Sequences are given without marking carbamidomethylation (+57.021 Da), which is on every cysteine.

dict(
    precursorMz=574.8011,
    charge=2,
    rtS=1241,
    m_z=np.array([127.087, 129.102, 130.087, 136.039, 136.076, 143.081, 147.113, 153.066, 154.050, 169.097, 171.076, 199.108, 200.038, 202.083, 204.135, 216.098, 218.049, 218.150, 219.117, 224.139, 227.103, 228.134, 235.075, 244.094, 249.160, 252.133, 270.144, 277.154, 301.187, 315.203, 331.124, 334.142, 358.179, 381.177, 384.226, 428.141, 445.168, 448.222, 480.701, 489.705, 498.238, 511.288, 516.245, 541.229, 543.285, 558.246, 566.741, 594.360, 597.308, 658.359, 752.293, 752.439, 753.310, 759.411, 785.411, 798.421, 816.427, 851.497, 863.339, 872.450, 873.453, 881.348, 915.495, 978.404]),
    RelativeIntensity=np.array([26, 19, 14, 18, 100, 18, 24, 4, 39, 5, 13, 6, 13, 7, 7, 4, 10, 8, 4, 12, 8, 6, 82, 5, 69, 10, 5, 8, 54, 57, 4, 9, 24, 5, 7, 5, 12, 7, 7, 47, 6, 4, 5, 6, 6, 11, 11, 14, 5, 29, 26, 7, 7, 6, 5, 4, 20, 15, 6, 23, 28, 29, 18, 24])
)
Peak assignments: 129.102 y1-H2O; 130.087 y1-NH3; 136.076 imm(Y); 147.113 y1; 218.150 y2; 249.160 a2; 277.154 b2; 315.203 y3; 331.124 internal-SNE; 445.168 internal-SNEN; 785.411 y7; 872.450 y8
Best match: YISNENIPAK (0.98)
Mods: none
Molecular formula: C51H81N13O17
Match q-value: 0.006
Residues the ladder does not order: Y1-I2, N4-I7

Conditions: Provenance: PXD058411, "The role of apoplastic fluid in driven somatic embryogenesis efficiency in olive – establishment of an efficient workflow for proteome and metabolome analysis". The biological material was derived from Olea europaea subsp. europaea. The protein sample was treated with trypsin for digestion. The experiment used Orbitrap Exploris 240 as its mass spectrometer.